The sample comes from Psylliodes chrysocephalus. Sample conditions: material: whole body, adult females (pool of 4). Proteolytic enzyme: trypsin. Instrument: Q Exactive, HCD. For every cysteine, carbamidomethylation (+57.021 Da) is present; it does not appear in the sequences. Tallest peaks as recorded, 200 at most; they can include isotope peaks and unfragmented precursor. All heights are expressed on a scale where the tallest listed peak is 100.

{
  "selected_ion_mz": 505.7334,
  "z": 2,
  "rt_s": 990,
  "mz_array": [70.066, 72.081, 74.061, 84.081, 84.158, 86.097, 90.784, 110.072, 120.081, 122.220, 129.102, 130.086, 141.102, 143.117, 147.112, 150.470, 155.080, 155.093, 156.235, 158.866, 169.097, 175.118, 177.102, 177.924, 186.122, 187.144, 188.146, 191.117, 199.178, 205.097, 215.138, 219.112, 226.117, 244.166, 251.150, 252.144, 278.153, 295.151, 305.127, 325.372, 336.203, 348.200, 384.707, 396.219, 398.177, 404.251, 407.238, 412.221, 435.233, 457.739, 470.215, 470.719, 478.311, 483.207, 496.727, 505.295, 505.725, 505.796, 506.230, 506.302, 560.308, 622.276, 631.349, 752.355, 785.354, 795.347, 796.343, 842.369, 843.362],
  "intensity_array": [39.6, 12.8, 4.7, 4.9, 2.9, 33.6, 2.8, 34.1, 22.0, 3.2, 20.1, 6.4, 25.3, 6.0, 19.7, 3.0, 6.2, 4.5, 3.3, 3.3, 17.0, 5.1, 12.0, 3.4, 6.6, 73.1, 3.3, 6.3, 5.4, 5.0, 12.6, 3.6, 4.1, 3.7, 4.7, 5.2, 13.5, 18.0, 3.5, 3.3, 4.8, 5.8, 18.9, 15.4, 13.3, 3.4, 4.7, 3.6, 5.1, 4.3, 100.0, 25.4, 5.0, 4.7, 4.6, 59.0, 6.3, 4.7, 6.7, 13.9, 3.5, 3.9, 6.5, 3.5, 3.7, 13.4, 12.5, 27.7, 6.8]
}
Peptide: APGYNTEMK
Assignment confidence: confident
Close rivals: -
Theoretical neutral mass: 1009.4539 Da
Precursor mass error: -1.6 ppm
Explained intensity: 37%
Bond coverage: 5 of 8
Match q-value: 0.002
Protein: Mitochondrial enolase superfamily member 1 (PSYICH_LOCUS1405, A0A9P0G2T3)
Position in protein: 511-519
Measured neutral mass: 1009.452 Da
Explained peaks: {"70.066": "imm P", "74.061": "imm T", "84.081": "imm K-NH3", "129.102": "y1-H2O", "130.086": "y1-NH3", "141.102": "a2", "147.112": "y1", "169.097": "b2", "226.117": "b3", "278.153": "y2", "470.215": "y8 2+", "470.719": "y8 2+ isotope", "496.727": "precursor-H2O 2+", "785.354": "y6", "842.369": "y7"}